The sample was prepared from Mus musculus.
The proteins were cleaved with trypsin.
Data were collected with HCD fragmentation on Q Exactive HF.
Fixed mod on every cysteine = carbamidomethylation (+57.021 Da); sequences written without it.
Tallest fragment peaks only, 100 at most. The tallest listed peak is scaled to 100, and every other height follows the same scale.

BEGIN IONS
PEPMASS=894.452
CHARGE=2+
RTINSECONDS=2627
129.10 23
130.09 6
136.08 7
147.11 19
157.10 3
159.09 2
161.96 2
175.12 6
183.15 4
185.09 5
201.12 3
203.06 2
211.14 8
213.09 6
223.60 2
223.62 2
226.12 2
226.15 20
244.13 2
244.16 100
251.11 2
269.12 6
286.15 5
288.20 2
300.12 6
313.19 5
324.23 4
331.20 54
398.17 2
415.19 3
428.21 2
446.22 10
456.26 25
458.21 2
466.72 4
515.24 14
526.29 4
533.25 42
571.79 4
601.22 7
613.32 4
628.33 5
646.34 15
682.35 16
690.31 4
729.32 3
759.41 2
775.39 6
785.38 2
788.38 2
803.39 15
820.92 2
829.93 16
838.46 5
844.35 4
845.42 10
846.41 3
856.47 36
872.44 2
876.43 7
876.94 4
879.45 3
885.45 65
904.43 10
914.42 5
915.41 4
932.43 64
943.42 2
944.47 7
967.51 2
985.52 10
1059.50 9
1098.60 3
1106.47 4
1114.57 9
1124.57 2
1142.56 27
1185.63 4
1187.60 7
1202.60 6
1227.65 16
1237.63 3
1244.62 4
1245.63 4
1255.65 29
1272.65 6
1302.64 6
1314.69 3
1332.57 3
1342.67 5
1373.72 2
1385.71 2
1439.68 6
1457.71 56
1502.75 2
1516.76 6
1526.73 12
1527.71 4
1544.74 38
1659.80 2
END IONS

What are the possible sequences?
ERETSSIEPLISDSPK
Match confidence: 0.99
Next best: nothing close

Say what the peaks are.
244.16 y2
885.45 p-H2O++
932.43 b8
1457.71 b13
331.20 y3
533.25 y5
1544.74 b14
856.47 y8
1255.65 b11
1142.56 b10
129.10 y1-H2O
226.15 y2-H2O
147.11 y1
1227.65 a11
829.93 y15++
803.39 b7
646.34 y6
515.24 b9++
1526.73 b14-H2O
446.22 y4
985.52 y9
904.43 a8
1114.57 a10
211.14 int(PL)
130.09 y1-NH3
775.39 a7
269.12 b2-NH3
185.09 int(SP)
1342.67 b12
838.46 y8-H2O
914.42 b8-H2O
286.15 b2
628.33 b11++
313.19 y3-H2O
571.79 b10++
1527.71 b14-NH3
915.41 b8-NH3
1185.63 y11
526.29 int(PLISD)
183.15 int(PL-CO)
324.23 int(PLI)
613.32 int(PLISDS)
466.72 b8++
690.31 b6
201.12 int(SI)
415.19 b3
1237.63 b11-H2O
1314.69 a12
157.10 int(SP-CO)
1098.60 y10
428.21 y4-H2O
967.51 y9-H2O
820.92 y15-H2O++
458.21 b8-NH3++
398.17 b3-NH3
1373.72 y13
785.38 b7-H2O
203.06 int(SD)
1502.75 y14
Further peaks fit a co-eluting peptide: PDSWDKDVYPEPPSR, charge 2, m/z 894.41; its peaks: y1 175.12, b2 213.09, b3 300.12, y4 456.26, b5 601.22, y6 682.35, b6 729.32, y7 845.42, y9 1059.50, b9 1106.47, y10 1187.60, b11 1332.57